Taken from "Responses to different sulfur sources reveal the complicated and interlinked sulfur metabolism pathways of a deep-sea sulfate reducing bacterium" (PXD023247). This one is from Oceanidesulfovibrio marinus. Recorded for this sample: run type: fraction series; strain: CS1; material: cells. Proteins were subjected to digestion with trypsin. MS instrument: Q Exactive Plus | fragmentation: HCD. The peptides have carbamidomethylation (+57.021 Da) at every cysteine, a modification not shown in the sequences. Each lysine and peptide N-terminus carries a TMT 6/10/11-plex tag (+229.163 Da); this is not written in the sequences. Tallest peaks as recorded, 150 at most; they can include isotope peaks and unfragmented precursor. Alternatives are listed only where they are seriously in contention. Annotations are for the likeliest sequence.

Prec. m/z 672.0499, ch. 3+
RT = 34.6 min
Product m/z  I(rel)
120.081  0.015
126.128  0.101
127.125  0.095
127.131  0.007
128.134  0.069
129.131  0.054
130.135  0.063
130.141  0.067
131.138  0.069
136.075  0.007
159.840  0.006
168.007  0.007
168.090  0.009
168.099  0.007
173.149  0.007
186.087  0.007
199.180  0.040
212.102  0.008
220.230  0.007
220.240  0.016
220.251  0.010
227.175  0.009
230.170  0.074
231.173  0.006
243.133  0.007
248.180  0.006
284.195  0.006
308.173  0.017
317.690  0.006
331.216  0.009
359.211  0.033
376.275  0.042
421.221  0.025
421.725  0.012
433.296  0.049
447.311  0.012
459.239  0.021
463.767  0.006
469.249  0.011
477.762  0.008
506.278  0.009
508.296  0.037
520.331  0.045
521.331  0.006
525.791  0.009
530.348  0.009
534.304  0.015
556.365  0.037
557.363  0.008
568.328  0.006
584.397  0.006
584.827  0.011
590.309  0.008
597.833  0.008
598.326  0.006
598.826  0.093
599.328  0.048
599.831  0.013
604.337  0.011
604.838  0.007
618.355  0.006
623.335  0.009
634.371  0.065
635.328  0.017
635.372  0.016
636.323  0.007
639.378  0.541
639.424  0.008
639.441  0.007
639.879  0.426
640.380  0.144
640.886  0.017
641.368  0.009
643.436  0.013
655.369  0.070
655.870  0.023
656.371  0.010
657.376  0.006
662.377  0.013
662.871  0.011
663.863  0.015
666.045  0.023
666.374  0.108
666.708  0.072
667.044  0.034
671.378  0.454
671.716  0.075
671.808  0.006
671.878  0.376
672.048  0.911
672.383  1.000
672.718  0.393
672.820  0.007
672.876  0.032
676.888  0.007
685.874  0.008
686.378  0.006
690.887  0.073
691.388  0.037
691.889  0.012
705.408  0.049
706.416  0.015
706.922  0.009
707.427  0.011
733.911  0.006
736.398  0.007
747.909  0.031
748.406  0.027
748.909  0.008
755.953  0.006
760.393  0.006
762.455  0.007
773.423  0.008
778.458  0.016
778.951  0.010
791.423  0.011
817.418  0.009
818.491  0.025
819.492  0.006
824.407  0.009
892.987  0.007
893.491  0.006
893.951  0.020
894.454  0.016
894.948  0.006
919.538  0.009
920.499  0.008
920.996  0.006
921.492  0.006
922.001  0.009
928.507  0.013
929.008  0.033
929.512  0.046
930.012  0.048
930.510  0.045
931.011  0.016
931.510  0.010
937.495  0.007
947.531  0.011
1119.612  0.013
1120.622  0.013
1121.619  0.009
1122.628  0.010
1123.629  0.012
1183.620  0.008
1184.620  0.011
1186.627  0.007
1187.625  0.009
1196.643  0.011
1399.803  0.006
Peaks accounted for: [(672.383, "precursor^3+ M+1"), (672.048, "precursor^3+"), (672.718, "precursor^3+ M+2"), (666.374, "precursor-NH3^3+"), (126.128, "tag reporter"), (127.125, "tag reporter"), (598.826, "b8^2+"), (230.170, "intact tag"), (690.887, "b10^2+"), (666.708, "precursor-NH3^3+ M+1"), (655.369, "b9^2+"), (131.138, "tag reporter"), (128.134, "tag reporter"), (130.141, "tag reporter"), (634.371, "y4"), (130.135, "tag reporter"), (129.131, "tag reporter"), (705.408, "y5"), (433.296, "y2"), (599.328, "b8^2+ M+1"), (520.331, "y3"), (376.275, "y1"), (199.180, "int IL-CO"), (691.388, "b10^2+ M+1"), (667.044, "precursor-NH3^3+ M+2"), (747.909, "b11^2+"), (748.406, "b11^2+ M+1"), (421.221, "b5^2+"), (818.491, "y6"), (655.870, "b9^2+ M+1"), (666.045, "precursor-H2O^3+"), (459.239, "b2"), (308.173, "b3^2+"), (635.372, "y4 M+1"), (778.458, "y12^2+"), (706.416, "y5 M+1"), (534.304, "b7^2+"), (599.831, "b8^2+ M+2"), (421.725, "b5^2+ M+1"), (691.889, "b10^2+ M+2"), (469.249, "b6-NH3^2+"), (947.531, "y7"), (1196.643, "b8"), (791.423, "b12^2+"), (656.371, "b9^2+ M+2"), (525.791, "b7-NH3^2+"), (227.175, "int IL"), (824.407, "b5-NH3"), (590.309, "b8-NH3^2+"), (748.909, "b11^2+ M+2"), (477.762, "b6^2+"), (243.133, "int EI"), (937.495, "b6-NH3"), (127.131, "tag reporter"), (186.087, "int AN"), (231.173, "intact tag M+1"), (521.331, "y3 M+1"), (1399.803, "y11"), (819.492, "y6 M+1"), (317.690, "y4^2+")]
Hits: {"NDRPEILELANSGK": "very high"}
Modified residues: only the fixed ones
Monoisotopic mass: 2013.1260 Da
Mass error: +0.9 ppm
Bonds covered: 11 of 13
Organism: Oceanidesulfovibrio marinus
Precursor neutral mass: 2013.128 Da
Order not fixed by the main ion series: N1-D2, P4-E5